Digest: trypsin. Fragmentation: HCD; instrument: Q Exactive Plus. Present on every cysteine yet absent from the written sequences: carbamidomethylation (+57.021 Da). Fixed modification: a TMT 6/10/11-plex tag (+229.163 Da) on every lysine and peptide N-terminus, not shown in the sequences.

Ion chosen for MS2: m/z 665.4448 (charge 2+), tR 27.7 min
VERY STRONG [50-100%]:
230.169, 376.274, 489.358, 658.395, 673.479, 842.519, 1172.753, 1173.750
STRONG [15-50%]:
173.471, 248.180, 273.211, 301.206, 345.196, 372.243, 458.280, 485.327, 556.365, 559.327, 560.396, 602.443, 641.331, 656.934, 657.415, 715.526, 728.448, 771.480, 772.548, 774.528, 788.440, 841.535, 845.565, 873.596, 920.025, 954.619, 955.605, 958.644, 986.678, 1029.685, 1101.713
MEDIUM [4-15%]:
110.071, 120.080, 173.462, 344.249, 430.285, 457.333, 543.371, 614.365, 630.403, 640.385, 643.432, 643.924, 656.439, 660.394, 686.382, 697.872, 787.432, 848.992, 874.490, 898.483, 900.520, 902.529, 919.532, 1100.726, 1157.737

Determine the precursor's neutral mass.
Neutral mass = 2 × (m/z − 1.00728) = 1328.875 Da.

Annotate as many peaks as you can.
* 376.274 = y1 +K
* 489.358 = y2 +L
* 602.443 = y3 +L
* 673.479 = y4 +A
* 774.528 = y5 +T
* 845.565 = y6 +A
* 958.644 = y7 +L
* 1029.685 = y8 +A
* 301.206 = b1 +A
* 372.243 = b2 +A
* 485.327 = b3 +L
* 556.365 = b4 +A
* 657.415 = b5 +T
* 728.448 = b6 +A
* 841.535 = b7 +L
* 954.619 = b8 +L
* 273.211 = a1
* 344.249 = a2
* 457.333 = a3
* 656.439 = parent-H2O^2+
* 656.934 = parent-NH3^2+
* 230.169 = whole tag

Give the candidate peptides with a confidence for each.
#1 AALATALLK [99%]

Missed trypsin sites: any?
No, none.

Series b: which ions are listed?
b1, b2, b3, b4, b5, b6, b7 and b8.

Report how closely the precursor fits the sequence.
Compared with the calculated m/z (665.4471), the error amounts to -3.5 ppm.

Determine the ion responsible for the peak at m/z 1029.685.
The m/z 1029.685 peak is y8, meaning the last 8 residues (ALATALLK), charge 1+.